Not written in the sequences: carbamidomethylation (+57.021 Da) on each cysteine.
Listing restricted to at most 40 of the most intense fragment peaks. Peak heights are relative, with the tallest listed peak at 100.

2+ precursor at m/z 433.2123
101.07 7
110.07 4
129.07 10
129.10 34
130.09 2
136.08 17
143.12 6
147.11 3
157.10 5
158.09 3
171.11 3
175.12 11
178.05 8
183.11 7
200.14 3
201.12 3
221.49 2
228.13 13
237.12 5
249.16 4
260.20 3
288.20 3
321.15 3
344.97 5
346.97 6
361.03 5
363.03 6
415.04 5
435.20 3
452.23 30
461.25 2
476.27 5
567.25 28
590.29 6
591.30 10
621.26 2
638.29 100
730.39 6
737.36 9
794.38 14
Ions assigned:
175.12: y(1) +R
452.23: y(3) +NY
567.25: y(4) +D
638.29: y(5) +A
737.36: y(6) +V
794.38: y(7) +G
129.07: b(2) +AG
228.13: b(3) +V
158.09: y(1)-NH3
321.15: y(2)-NH3
435.20: y(3)-NH3
621.26: y(5)-NH3
101.07: a(2)
200.14: a(3)
129.10: int. GV-CO
143.12: int. VA-CO
157.10: int. GV
171.11: int. VA
136.08: imm(Y)
First choice: AGVADNYR
How sure: high
Alternatives: none
Modified residues: none | Formula: C36H56N12O13 | Calculated monoisotopic mass: 864.4090 Da | Bond coverage: 6 of 7 | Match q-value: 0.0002 | Order not fixed by the main ion series: N6-Y7

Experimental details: The protease here was trypsin. Acquisition instrument: Orbitrap Fusion. The peak lists were processed by MaxQuant, which moves fragments of known charge to their 1+ m/z.